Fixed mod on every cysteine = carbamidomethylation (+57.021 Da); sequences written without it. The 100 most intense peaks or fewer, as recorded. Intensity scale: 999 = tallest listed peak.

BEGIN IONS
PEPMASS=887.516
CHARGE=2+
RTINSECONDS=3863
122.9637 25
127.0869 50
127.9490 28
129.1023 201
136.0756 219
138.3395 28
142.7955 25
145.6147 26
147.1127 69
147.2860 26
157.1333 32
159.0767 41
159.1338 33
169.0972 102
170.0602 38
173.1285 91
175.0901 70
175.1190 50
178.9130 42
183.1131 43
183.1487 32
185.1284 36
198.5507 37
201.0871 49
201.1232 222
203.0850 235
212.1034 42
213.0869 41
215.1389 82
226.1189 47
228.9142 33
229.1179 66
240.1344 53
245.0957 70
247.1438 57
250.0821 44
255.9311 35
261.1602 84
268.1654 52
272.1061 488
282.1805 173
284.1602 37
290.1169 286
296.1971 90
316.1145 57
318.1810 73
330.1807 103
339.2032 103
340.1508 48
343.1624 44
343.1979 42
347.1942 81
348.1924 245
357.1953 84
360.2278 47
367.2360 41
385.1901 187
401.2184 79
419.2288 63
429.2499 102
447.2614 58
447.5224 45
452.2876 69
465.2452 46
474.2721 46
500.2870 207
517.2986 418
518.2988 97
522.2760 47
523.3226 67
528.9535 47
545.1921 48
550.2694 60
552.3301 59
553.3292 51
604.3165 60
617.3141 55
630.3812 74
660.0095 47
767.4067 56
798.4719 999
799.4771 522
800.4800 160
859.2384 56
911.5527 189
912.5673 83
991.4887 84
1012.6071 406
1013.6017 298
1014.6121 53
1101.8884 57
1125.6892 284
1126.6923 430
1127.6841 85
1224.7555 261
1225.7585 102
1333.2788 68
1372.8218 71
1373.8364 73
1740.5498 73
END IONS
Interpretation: AMSLFVLTLPAIGLAEK
Confidence: 99%
Modifications: none; Molecular formula: C83H140N18O22S; Explained intensity: 66%; Cleavages seen: 11 of 16; Protein match: Mn-containing catalase (COPRO5265_1356, B5Y5X8); Position in protein: 55-71; Neutral mass: 1773.017 Da; Residues whose order the peaks leave open: A1-M2, L4-F5, P10-A11, G13-L14, A15-E16
Annotated peaks: y1 147.11; y3 347.19; y5 517.30; y6 630.38; y8 798.47; y9 911.55; y10 1012.61; y11 1125.69; y12 1224.76; b2 203.09; b3 290.12; b5 550.27; y1-H2O 129.10; b3-H2O 272.11; b4-H2O 385.19; a2 175.09; a5 522.28; int. AI-CO 157.13; int. PA 169.10; int. SL-CO 173.13; int. SL-H2O 183.11; int. AI 185.13; int. AE 201.09; int. SL 201.12; int. LT 215.14; int. FV 247.14; int. LF 261.16; int. LPA 282.18; int. SLF-H2O 330.18; int. PAIG 339.20; int. SLF 348.19; int. LFV 360.23; int. SLFV 447.26; int. PAIGL 452.29; int. PAIGLA 523.32; y5 isotope 518.30; y8 isotope 799.48; y8 2nd isotope 800.48; y10 isotope 1013.60; y10 2nd isotope 1014.61; y12 isotope 1225.76

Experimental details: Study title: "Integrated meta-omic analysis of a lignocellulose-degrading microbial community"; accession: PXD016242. Sample conditions: organism: SEM1b microbial consortium (Ruminiclostridium thermocellum, Coprothermobacter proteolyticus, Methanothermobacter thermautotrophicus and others); material: cells from culture; medium: spruce cellulose medium; time: 13 h. Digested with trypsin. Fragmentation was carried out by HCD, with Q Exactive as the instrument.